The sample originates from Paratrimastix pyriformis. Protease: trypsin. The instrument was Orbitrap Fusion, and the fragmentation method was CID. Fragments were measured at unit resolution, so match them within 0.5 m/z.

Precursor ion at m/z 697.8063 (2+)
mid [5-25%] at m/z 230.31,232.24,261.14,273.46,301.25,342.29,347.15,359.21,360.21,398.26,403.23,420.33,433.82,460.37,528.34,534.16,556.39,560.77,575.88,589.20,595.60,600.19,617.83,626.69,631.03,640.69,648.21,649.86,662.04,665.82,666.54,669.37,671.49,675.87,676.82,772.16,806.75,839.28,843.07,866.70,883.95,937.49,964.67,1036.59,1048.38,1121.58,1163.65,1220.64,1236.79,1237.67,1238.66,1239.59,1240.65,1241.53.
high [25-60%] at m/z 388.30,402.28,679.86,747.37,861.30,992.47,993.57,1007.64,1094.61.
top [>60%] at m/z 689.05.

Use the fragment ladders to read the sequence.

Precursor neutral mass is 1393.598 Da (m/z 697.8063, charge state 2+).

y series | from C-terminus | start H2O + H+ (19.018):
y2 232.24: +213.22 = a gap that could be G + R, or N + V
y3 347.15: +114.91 = D
y4 460.37: +113.22 = L/I
y5 589.20: +128.83 = E
y7 747.37: +158.17 = a gap that could be A + S, or G + T
y8 861.30: +113.93 = N
y9 992.47: +131.17 = M
y10 1121.58: +129.11 = E
From the final y ion to the whole peptide (MH+): 273.03 = a gap that could be C(+57.02) + L/I, or S + W

b ions, from the N-terminus, starting at a proton (1.007):
b(n) 534.16: +533.15 = a gap, left open
b(n) 648.21: +114.05 = N
b(n) 1048.38: +400.17 = a gap, left open
b(n) 1163.65: +115.27 = D
b(n) 1220.64: +56.99 = G
Spacing between the final b ion and MH+ minus water: 155.95 = R

What the steps support is [273.03 Da]EMN[158.17 Da]ELDGR; they leave the rest open. L = Leu or Ile.

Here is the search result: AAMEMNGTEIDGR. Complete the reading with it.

The gap of 273.03 is AAM, calculated 273.115.
The gap of 158.17 is GT, calculated 158.069.
The peptide's calculated mass is 1393.597 Da.

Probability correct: 99%
Matched peaks: 232.24 is y2, 347.15 is y3, 460.37 is y4, 534.16 is b5, 589.20 is y5, 626.69 is y11++, 648.21 is b6, 689.05 is parent-H2O++, 747.37 is y7, 861.30 is y8, 992.47 is y9, 993.57 is y9 13C, 1048.38 is b10, 1121.58 is y10, 1163.65 is b11, 1220.64 is b12